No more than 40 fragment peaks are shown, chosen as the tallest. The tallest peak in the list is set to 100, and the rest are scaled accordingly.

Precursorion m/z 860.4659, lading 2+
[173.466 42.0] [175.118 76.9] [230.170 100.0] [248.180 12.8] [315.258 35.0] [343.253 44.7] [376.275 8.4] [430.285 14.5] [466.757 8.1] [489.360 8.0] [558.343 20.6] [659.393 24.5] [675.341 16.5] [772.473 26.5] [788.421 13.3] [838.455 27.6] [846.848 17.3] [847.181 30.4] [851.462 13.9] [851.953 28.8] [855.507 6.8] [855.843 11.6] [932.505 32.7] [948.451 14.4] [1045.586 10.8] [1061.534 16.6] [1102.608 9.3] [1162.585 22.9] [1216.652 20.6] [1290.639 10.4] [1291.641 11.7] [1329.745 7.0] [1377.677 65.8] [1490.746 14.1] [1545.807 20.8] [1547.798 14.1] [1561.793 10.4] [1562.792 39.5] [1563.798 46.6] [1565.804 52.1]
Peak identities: 175.118 is y1 +R; 675.341 is y6; 788.421 is y7 +L; 948.451 is y8 +C[Carbamidomethyl]; 1061.534 is y9 +L; 1162.585 is y10 +T; 1290.639 is y11 +Q; 1377.677 is y12 +S; 343.253 is b1 +[TMT6plex]-I; 430.285 is b2 +S; 558.343 is b3 +Q; 659.393 is b4 +T; 772.473 is b5 +L; 932.505 is b6 +C[Carbamidomethyl]; 1045.586 is b7 +L; 1102.608 is b8 +G; 1216.652 is b9 +N; 1329.745 is b10 +L; 1545.807 is b12 +TD; 315.258 is a1; 851.462 is precursor-18^2; 851.953 is precursor-17^2; 230.170 is tag ion; 1291.641 is y11 13C
First choice: [TMT6plex]-ISQTLC[Carbamidomethyl]LGNLTDR
P(correct): 99%
Mods: a TMT 6/10/11-plex tag on the N-terminus and carbamidomethylation on C6
Molecular formula: C69[13C]4H127N20[15N]O24S
Precursor mass error: -0.9 ppm
Matched intensity: 65%
Cleavages seen: 11 of 12
From protein: Vacuolar protein sorting-associated protein 29 (CTHT_0002370, G0RZB5)
Taxon: Chaetomium thermophilum
Stretches of unproven order: T11-D12

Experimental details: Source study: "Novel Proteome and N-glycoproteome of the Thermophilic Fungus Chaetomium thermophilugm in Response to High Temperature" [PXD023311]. Sample species: Thermochaetoides thermophila. Conditions of this sample: strain: CGMCC 3.17990; material: mycelium; medium: CCM medium; time: 3 days growth; temperature: 30, 50 and 55 °C mixed in one TMT set; fraction: 17. Digestion enzyme: trypsin. These are HCD spectra acquired on Q Exactive Plus.